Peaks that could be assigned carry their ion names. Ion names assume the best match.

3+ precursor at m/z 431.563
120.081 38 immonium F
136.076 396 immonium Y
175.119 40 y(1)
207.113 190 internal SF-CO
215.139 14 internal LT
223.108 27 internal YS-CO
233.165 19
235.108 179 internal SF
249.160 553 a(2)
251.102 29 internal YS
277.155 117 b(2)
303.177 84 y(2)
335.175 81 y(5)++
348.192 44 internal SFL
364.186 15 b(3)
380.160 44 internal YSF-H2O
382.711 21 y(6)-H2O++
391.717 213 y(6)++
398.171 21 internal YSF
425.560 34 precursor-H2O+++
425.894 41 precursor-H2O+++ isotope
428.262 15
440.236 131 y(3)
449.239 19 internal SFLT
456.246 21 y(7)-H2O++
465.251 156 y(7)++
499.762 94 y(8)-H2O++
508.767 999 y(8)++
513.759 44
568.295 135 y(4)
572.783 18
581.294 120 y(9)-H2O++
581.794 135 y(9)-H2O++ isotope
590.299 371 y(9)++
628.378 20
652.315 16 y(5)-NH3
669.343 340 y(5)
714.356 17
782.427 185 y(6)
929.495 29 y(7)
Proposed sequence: LYSFLTQHQR
Estimated probability: 0.99
Alternatives: none in contention
Mods: none; Formula: C59H89N17O16; Monoisotopic mass: 1291.6673 Da; Matched intensity: 97%; Observed mass: 1291.667 Da; Order taken from the database: none

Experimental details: Ion dissociation was performed by HCD. The peptides are synthetic standards.